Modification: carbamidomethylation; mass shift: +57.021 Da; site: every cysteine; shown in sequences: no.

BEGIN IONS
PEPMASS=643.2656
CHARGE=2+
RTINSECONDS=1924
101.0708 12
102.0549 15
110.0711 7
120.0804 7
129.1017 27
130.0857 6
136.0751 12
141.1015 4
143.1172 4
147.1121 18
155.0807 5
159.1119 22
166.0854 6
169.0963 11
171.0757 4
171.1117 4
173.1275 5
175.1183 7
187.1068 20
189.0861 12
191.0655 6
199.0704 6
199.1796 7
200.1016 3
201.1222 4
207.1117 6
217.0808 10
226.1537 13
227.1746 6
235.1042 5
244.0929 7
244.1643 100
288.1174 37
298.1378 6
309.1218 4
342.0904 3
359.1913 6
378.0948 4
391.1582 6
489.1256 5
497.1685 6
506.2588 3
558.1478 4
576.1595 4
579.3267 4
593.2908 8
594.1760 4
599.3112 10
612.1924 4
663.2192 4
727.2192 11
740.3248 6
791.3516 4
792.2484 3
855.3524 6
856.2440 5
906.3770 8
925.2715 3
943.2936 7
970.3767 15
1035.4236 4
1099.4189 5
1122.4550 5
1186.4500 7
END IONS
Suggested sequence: VSEN(deam)DM(ox)SFDPK (99%)
PTMs: deamidation on N4 and oxidation on M6; Matched intensity: 63%; Cleavages seen: 10 of 10; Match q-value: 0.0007; Measured neutral mass: 1284.517 Da
Fragment assignments:
- y_2+, 244.1643
- y_1-H2O+, 129.1017
- a_2+, 159.1119
- b_2+, 187.1068
- y_1+, 147.1121
- y_8+, 970.3767
- immonium E, 102.0549
- y_2-H2O+, 226.1537
- internal SE-CO, 189.0861
- b_2-H2O+, 169.0963
- internal SE, 217.0808
- y_8-CH4SO+, 906.3770
- y_5+, 593.2908
- immonium F, 120.0804
- y_10+, 1186.4500
- internal SE-H2O, 199.0704
- internal DM(ox)SF, 497.1685
- y_3+, 359.1913
- y_1-NH3+, 130.0857
- y_6+, 740.3248
- y_7+, 855.3524
- internal SF-CO, 207.1117
- b_3-H2O+, 298.1378
- internal SF, 235.1042
- y_9+, 1099.4189
- y_10-CH4SO+, 1122.4550
- y_9-CH4SO+, 1035.4236
- internal N(deam)DM(ox), 378.0948
- y_7-CH4SO+, 791.3516
- y_4+, 506.2588

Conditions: Peptides were generated by digestion with trypsin. MS2 spectra: HCD, acquired on Q Exactive Plus.